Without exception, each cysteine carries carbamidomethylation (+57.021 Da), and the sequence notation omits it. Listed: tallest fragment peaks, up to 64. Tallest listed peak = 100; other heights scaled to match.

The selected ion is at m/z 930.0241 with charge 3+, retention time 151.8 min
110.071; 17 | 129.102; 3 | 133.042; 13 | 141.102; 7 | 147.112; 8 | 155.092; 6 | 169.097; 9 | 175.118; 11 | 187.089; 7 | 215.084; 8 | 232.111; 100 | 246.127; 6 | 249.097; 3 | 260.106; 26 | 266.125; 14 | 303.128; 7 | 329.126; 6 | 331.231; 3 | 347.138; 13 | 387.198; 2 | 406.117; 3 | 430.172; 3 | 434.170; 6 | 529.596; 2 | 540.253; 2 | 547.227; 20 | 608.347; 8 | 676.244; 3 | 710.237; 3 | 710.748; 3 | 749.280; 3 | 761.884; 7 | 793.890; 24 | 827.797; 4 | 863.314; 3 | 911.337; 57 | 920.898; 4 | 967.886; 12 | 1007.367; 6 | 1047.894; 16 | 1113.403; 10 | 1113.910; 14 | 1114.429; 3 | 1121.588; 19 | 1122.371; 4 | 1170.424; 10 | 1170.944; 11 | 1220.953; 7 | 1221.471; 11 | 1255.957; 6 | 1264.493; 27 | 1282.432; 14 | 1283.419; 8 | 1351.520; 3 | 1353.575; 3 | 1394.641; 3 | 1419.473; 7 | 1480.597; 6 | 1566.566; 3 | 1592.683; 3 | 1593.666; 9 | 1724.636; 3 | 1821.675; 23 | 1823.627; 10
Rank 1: CVSTNMCIPASFHCDEESDCPDR isolated at M+1 (prob. 90%)
Mods: only the fixed ones; Bonds covered: 16 of 22; From protein: Basement membrane-specific heparan sulfate proteoglycan core protein (HSPG2, P98160); Position in protein: 375-397; Protein's organism: Homo sapiens; Measured neutral mass: 2787.050 Da (M+1 peak)
Assigned peaks: 110.07 (imm H); 133.04 (a1); 141.10 (PA-CO internal); 169.10 (PA internal); 175.12 (y1); 232.11 (a2); 260.11 (b2); 303.13 (STN internal); 329.13 (b3-H2O); 347.14 (b3); 387.20 (y3); 406.12 (NMC internal); 430.17 (b4-H2O); 434.17 (STNM internal); 540.25 (PASFH internal); 547.23 (y4); 676.24 (b6-NH3); 710.24 (y11^2+); 749.28 (y6); 911.34 (y15^2+); 967.89 (y16^2+); 1007.37 (y8); 1047.89 (y17^2+); 1113.40 (y18^2+); 1113.91 (y18^2+ M+1); 1170.42 (y19^2+); 1220.95 (y20^2+); 1255.96 (y21-NH3^2+); 1264.49 (y21^2+); 1282.43 (y10); 1419.47 (y11); 1566.57 (y12); 1724.64 (y14); 1821.68 (y15)

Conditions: The analysed material came from Homo sapiens. Sample details: fraction: 03. The digesting enzyme was trypsin. Fragmented by HCD.